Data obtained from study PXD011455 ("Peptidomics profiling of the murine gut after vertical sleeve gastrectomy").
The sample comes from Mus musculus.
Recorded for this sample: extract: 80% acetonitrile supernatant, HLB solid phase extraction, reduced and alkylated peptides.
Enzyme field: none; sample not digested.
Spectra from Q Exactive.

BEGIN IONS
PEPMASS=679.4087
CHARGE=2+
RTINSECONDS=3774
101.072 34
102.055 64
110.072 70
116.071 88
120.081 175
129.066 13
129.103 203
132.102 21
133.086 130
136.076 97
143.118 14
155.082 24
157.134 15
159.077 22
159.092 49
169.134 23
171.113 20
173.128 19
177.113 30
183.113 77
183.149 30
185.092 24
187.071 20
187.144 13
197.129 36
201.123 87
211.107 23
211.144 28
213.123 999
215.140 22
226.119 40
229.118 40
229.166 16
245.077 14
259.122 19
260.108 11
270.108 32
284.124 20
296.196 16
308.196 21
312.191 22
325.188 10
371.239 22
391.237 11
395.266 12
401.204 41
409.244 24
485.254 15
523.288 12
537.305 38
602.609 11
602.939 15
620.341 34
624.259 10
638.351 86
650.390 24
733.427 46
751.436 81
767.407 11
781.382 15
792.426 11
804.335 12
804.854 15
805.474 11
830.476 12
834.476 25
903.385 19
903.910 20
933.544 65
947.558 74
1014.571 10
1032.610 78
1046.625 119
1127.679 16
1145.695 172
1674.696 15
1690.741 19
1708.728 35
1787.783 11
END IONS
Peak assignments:
y1 +P: 116.071
y2 +P: 213.123
y3 +V: 312.191
b2 +IP: 211.144
b3 +P: 308.196
b6 +LTQ: 650.390
b7 +T: 751.436
b9 +PV: 947.558
b10 +V: 1046.625
b11 +V: 1145.695
y10-18: 1032.610
b7-18: 733.427
b8-18: 830.476
b11-18: 1127.679
a2: 183.149
int. PV-28: 169.134
int. LT-28: 187.144
int. PV: 197.129
int. LT: 215.140
int. PVV: 296.196
int. PVVV: 395.266
int. PPLT: 409.244
int. PPLTQ: 537.305
int. PPLTQT: 638.351
imm. Q: 101.072
Sequences that fit: {"IPPLTQTPVVVPP": 0.98}
Modified residues: none; Molecular formula: C65H108N14O17; Intensity explained: 53%; Cleavages seen: 8 of 12; Measured neutral mass: 1356.803 Da